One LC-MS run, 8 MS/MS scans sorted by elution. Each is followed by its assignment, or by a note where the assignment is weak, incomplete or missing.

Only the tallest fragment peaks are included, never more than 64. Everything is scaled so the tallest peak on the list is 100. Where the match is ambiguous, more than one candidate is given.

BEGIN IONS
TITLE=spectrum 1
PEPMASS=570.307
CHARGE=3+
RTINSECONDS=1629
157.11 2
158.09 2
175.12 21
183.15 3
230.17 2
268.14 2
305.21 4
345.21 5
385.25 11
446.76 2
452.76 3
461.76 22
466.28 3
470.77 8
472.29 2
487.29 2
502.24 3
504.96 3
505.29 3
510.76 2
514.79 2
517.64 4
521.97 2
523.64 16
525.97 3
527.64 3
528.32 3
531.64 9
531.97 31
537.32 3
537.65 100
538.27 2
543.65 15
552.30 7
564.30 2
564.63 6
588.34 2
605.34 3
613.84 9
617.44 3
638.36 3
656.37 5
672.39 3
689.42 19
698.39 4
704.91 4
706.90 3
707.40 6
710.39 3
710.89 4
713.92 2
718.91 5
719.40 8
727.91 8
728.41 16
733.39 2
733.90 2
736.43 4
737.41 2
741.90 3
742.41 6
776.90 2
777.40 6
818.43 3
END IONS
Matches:
1. (+304.21)-IRDQRPSS(+79.97)PIR, likely, 70%
2. (+304.21)-IRDQRPS(+79.97)SPIR, unlikely, 20%
Same sequence; the site is what is uncertain.
Neutral mass: 1707.899 Da
Matched peaks (first sequence):
537.65,precursor-H3PO4(3+)
461.76,y8-H3PO4(2+)
175.12,y1
689.42,b3
385.25,y3
613.84,b8-H3PO4(2+)
564.63,precursor-NH3(3+)
345.21,b3(2+)
718.91,b10-H3PO4(2+)
305.21,cleaved tag
638.36,y6-H3PO4
672.39,b3-NH3
502.24,y8-NH3(2+)
158.09,y1-NH3
487.29,b5(2+)
564.30,precursor-H2O(3+)
157.11,y1-H2O

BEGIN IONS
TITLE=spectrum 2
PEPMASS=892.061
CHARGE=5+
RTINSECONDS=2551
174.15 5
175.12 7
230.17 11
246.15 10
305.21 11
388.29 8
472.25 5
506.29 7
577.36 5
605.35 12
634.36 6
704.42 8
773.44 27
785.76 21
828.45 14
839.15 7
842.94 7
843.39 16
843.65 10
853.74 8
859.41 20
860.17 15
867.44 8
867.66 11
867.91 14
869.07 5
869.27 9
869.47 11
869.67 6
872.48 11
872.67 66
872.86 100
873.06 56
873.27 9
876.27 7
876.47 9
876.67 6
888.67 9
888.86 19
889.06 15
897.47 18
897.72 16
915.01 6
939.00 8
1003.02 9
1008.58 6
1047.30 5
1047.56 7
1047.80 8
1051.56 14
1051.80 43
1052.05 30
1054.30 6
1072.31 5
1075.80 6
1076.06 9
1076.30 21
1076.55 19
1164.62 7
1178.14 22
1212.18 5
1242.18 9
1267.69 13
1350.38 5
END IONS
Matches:
1. (+304.21)-SNVVS(+79.97)PTK(+304.21)NEDNGAPENSVEK(+304.21)PHEK(+304.21)PEAR, probable, 90%
Calculated mass: 4455.3178 Da; Intensity explained: 26%; Bond coverage: 10 of 28; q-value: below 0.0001; Neutral mass: 4455.269 Da
Matched peaks:
773.44,b5-H3PO4
1178.14,y15(2+)
785.76,y15(3+)
888.86,precursor-NH3(5+) isotope
889.06,precursor-NH3(5+) 2nd isotope
828.45,y17(3+)
1267.69,y8
605.35,b3
305.21,cleaved tag
872.48,precursor-H3PO4(5+)
246.15,y2
1242.18,y17(2+)
888.67,precursor-NH3(5+)
704.42,b4
175.12,y1
506.29,b2
634.36,y8(2+)
915.01,y10(2+)
472.25,y4
577.36,a3

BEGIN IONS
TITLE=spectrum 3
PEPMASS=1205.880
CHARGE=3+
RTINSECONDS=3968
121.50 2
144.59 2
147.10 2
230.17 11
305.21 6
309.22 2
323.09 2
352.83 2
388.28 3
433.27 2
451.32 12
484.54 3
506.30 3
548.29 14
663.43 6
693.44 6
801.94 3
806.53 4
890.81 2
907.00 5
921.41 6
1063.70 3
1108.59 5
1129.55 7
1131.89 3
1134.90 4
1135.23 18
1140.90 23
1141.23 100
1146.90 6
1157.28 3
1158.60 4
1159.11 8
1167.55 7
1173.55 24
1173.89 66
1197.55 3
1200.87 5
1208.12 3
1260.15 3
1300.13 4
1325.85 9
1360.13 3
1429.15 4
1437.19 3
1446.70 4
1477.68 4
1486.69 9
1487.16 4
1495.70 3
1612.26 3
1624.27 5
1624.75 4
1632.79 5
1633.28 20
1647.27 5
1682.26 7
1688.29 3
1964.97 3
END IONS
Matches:
1. (+304.21)-QNGSNDS(+79.97)DRYS(+79.97)DNEEDSK(+304.21)IELK(+304.21), possible, 40%
2. (+304.21)-QNGS(+79.97)NDSDRYS(+79.97)DNEEDSK(+304.21)IELK(+304.21), unlikely, 35%
3. (+304.21)-QNGS(+79.97)NDS(+79.97)DRYSDNEEDSK(+304.21)IELK(+304.21), unlikely, 5%
4. (+304.21)-QNGSNDS(+79.97)DRY(+79.97)SDNEEDSK(+304.21)IELK(+304.21), unlikely, 5%
5. other, unlikely, 15%
Same sequence; the site is what is uncertain.
Neutral mass: 3614.618 Da
Matched peaks (first sequence):
451.32,y1
1325.85,y6
1129.55,y13(2+)
305.21,cleaved tag
663.43,y6(2+)
693.44,y3
907.00,y10(2+)
806.53,y4
1158.60,y14-H3PO4(2+)
433.27,b1

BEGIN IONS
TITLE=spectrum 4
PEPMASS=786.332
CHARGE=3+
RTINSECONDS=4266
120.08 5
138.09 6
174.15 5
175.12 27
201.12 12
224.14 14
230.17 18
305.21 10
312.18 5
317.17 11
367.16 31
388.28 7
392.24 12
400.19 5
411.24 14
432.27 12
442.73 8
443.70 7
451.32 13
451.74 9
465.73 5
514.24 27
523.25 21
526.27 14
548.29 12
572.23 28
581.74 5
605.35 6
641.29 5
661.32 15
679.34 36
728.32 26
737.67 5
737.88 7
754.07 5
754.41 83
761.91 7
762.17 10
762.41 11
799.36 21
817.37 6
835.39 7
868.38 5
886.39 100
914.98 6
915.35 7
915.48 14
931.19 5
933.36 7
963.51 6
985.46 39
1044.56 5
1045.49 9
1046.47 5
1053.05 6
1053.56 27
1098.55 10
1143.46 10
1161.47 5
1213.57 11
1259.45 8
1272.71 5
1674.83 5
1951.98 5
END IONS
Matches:
1. (+304.21)-SSS(+79.97)MSS(+79.97)IDLVSASDDVHR, unlikely, 35%
2. (+304.21)-SS(+79.97)SMSS(+79.97)IDLVSASDDVHR, unlikely, 20%
3. (+304.21)-SSS(+79.97)MS(+79.97)SIDLVSASDDVHR, unlikely, 20%
4. (+304.21)-SSSMS(+79.97)S(+79.97)IDLVSASDDVHR, unlikely, 15%
5. other, unlikely, 10%
Same sequence; the site is what is uncertain.
Neutral mass: 2355.974 Da
Matched peaks (first sequence):
886.39,y8
985.46,y9
679.34,b4-H3PO4
175.12,y1
728.32,y6
799.36,y7
411.24,y3
526.27,y4
392.24,b1
548.29,b3-H3PO4
1213.57,y11
1098.55,y10
305.21,cleaved tag
1259.45,b8
443.70,y8(2+)
933.36,b6-H3PO4
868.38,y8-H2O
641.29,y5
400.19,y7(2+)
1161.47,b8-H3PO4
312.18,y2

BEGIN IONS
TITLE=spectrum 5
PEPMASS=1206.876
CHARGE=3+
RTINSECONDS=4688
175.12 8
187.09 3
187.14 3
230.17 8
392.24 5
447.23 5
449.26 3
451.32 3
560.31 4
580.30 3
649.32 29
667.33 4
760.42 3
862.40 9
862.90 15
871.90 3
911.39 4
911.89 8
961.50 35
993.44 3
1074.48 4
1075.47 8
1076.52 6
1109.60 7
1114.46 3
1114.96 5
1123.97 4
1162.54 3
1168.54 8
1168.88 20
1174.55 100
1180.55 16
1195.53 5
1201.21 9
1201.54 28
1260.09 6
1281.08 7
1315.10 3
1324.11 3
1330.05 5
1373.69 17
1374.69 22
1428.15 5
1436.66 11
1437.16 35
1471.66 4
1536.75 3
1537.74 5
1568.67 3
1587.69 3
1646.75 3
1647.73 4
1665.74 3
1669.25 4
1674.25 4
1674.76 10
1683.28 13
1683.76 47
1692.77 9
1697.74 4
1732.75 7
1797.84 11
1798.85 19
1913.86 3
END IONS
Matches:
1. (+304.21)-SGMS(+79.97)PEQSRFQSDSSSYPTVDSNSLLGQSR, possible, 60%
2. (+304.21)-SGMSPEQS(+79.97)RFQSDSSSYPTVDSNSLLGQSR, unlikely, 15%
3. (+304.21)-SGMSPEQSRFQS(+79.97)DSSSYPTVDSNSLLGQSR, unlikely, 10%
Same sequence; the site is what is uncertain.
Neutral mass: 3617.606 Da
Matched peaks (first sequence):
1437.16,y26(2+) isotope
961.50,y9
649.32,b4-H3PO4
1374.69,y13 isotope
1798.85,y17 isotope
1373.69,y13
862.90,b13-H3PO4(2+) isotope
1436.66,y26(2+)
1797.84,y17
862.40,b13-H3PO4(2+)
911.89,b13(2+) isotope
175.12,y1
1076.52,y10
392.24,b1
447.23,y4
1114.96,b17-H2O(2+) isotope
1428.15,y26-NH3(2+)
1537.74,y14 isotope
911.39,b13(2+)
1074.48,b17-H3PO4(2+)
560.31,y5
1536.75,y14
760.42,y7
580.30,b3
449.26,b2
1315.10,y24-NH3(2+)
1114.46,b17-H2O(2+)

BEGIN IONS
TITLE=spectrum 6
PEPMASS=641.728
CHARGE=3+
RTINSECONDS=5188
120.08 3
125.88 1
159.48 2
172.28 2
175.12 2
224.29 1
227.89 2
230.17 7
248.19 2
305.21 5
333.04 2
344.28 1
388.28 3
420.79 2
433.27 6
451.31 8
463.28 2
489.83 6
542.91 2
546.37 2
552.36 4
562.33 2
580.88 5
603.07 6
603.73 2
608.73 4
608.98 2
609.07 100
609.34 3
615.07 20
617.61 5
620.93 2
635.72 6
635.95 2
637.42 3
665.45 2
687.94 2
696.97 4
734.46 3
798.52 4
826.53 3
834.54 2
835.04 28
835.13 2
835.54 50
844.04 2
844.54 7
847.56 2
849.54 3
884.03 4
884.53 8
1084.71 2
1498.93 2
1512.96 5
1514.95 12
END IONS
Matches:
1. (+304.21)-QLK(+304.21)LS(+79.97)ITK(+304.21), confident, 99%
Calculated mass: 1922.1787 Da; Intensity explained: 42%; Bond coverage: 6 of 7; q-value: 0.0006; Neutral mass: 1922.162 Da
Matched peaks:
609.07,precursor-H3PO4(3+)
451.31,y1
635.72,precursor-H2O(3+)
489.83,b3(2+)
433.27,b1
305.21,cleaved tag
580.88,b5-H3PO4(2+)
552.36,y2
696.97,y7-H3PO4(2+)
734.46,y4-H3PO4
637.42,b6-H3PO4(2+)
687.94,b7-H3PO4(2+)
665.45,y3
546.37,b4(2+)
847.56,y5-H3PO4

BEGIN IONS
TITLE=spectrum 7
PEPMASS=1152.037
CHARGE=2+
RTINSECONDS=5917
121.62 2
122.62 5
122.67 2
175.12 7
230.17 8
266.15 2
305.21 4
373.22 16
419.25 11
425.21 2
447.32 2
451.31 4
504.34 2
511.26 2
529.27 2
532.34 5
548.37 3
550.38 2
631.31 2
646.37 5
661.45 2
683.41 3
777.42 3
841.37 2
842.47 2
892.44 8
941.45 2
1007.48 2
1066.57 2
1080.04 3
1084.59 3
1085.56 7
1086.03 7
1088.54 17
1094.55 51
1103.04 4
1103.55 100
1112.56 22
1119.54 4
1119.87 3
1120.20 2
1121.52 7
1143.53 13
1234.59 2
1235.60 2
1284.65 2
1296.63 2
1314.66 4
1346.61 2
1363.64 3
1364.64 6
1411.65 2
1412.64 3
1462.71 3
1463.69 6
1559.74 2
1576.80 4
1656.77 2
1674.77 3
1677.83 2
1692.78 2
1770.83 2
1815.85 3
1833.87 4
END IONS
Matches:
1. (+304.21)-NINMDNDLEVLTSS(+79.97)PTR, probable, 85%
2. (+304.21)-NINMDNDLEVLTS(+79.97)SPTR, unlikely, 15%
Same sequence; the site is what is uncertain.
Calculated mass: 2302.0837 Da; Intensity explained: 26%; Bond coverage: 11 of 16; Neutral mass: 2302.059 Da
Matched peaks (first sequence):
373.22,y3
1143.53,precursor-NH3(2+)
419.25,b1
892.44,b5
1121.52,b7
175.12,y1
646.37,b3
532.34,b2
305.21,cleaved tag
1103.04,precursor-H3PO4(2+)
1084.59,y10-H3PO4
1462.71,b10
777.42,b4
1363.64,b9
842.47,y8-H3PO4
504.34,a2
1235.60,b8 isotope
1234.59,b8
1346.61,b9-NH3
529.27,y5-H3PO4
841.37,y7
1559.74,y14-H3PO4

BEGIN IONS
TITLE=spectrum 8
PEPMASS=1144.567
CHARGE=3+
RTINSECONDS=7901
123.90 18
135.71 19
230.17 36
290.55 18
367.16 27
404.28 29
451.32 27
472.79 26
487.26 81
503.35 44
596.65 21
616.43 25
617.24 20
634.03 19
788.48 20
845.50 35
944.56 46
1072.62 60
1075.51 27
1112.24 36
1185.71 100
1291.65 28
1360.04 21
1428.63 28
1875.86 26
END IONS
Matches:
1. (+304.21)-VVLGDGVQLPPGDYSTTPGGTLFSTT(+79.97)PGGTR, possible, 40%
2. (+304.21)-VVLGDGVQLPPGDYSTTPGGTLFS(+79.97)TTPGGTR, unlikely, 30%
3. (+304.21)-VVLGDGVQLPPGDYSTTPGGTLFST(+79.97)TPGGTR, unlikely, 10%
4. (+304.21)-VVLGDGVQLPPGDYSTTPGGT(+79.97)LFSTTPGGTR, unlikely, 5%
5. other, unlikely, 15%
Same sequence; the site is what is uncertain.
Neutral mass: 3430.679 Da
Matched peaks (first sequence):
1185.71,b9
487.26,y5
1072.62,b8
944.56,b7
503.35,b2
845.50,b6
404.28,b1
1428.63,y14
367.16,internal-PPGD
616.43,b3
788.48,b5

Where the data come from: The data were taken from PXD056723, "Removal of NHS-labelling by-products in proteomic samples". Species listed for the study: Homo sapiens and Bos taurus. The sample: strain: Expi293; material: cell line tryptic peptides; treatment: pooled quench conditions; extract: phosphopeptide enriched (Zr IMAC); pooled channels: Tris, hydroxylamine, methylamine quench. The protease here was trypsin. Fragmentation was carried out by HCD, with Orbitrap Ascend as the instrument.